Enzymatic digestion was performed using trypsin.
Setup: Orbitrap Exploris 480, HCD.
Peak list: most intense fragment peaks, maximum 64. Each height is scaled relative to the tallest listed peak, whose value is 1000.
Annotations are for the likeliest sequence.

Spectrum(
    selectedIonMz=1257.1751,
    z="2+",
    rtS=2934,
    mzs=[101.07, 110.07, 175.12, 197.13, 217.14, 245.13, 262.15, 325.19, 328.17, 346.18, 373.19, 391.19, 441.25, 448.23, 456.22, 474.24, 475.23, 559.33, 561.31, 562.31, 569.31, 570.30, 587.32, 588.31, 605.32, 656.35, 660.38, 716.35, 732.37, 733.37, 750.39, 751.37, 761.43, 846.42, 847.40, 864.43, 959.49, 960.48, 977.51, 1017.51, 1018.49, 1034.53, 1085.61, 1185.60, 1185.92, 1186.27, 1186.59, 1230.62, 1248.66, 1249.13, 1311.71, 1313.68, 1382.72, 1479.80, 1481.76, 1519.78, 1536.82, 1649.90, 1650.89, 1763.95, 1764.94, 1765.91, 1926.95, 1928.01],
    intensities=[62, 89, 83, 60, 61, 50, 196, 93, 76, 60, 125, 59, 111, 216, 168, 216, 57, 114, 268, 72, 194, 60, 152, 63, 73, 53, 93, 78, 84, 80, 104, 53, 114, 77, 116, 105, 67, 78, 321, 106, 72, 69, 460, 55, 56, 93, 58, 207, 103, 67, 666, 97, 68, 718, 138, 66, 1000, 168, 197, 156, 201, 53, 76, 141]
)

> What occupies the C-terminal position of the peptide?
Arginine, R.

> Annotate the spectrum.
immonium Q 101.07
y1 175.12
a2 217.14
b2 245.13
y2 262.15
int. PNL 325.19
b3 373.19
int. LYN 391.19
y3 448.23
b4-18 456.22
b4 474.24
a5 559.33
y4 561.31
b5-18 569.31
b5-17 570.30
b5 587.32
y11^2 656.35
y5 660.38
b6-18 732.37
b6-17 733.37
b6 750.39
y6 761.43
b7-18 846.42
b7-17 847.40
b7 864.43
b8-18 959.49
b8-17 960.48
b8 977.51
b9-17 1017.51
b9 1034.53
y9 1085.61
b11-17 1185.60
b11-17+i 1186.59
precursor-17^2 1248.66
y11 1311.71
y13 1479.80
y14-17 1519.78
y14 1536.82
y15 1649.90
y16 1763.95
y16+i 1764.94

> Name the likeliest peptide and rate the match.
MLQTLYNLGPAPEPNLTVLWSR - highly likely

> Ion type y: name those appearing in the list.
y1, y2, y3, y4, y5, y6, y9, y11, y13, y14, y15 and y16.